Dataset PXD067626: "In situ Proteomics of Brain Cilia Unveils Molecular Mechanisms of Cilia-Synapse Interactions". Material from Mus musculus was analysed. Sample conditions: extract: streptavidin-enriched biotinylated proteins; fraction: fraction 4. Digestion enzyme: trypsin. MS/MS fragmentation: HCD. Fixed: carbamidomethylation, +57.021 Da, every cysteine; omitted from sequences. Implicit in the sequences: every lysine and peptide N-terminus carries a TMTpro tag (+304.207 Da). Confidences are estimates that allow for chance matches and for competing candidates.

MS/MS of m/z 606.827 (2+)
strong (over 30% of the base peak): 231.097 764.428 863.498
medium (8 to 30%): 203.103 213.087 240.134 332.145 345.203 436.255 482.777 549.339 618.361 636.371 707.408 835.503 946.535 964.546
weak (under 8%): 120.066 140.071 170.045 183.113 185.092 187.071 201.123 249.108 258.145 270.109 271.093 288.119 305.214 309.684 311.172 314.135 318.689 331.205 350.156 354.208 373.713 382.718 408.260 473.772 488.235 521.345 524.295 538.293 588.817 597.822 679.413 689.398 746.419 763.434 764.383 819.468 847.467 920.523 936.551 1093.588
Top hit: MLSAGVTET - high, 99%
PTMs: only the fixed ones; Cleavages seen: 8 of 8; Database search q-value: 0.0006; Precursor neutral mass: 1211.639 Da; Residues whose order the peaks leave open: none
Marked peaks:
m/z 120.066: y1 +T
m/z 249.108: y2 +E
m/z 350.156: y3 +T
m/z 436.255: b1 +M
m/z 549.339: b2 +L
m/z 636.371: b3 +S
m/z 707.408: b4 +A
m/z 764.428: b5 +G
m/z 863.498: b6 +V
m/z 964.546: b7 +T
m/z 1093.588: b8 +E
m/z 231.097: y2-H2O
m/z 332.145: y3-H2O
m/z 488.235: y5-H2O
m/z 618.361: b3-H2O
m/z 689.398: b4-H2O
m/z 746.419: b5-H2O
m/z 946.535: b7-H2O
m/z 408.260: a1
m/z 521.345: a2
m/z 679.413: a4
m/z 835.503: a6
m/z 936.551: a7
m/z 597.822: prec-H2O^2+
m/z 183.113: internal LS-H2O
m/z 201.123: internal LS
m/z 240.134: internal GVT-H2O
m/z 258.145: internal GVT
m/z 305.214: cleaved tag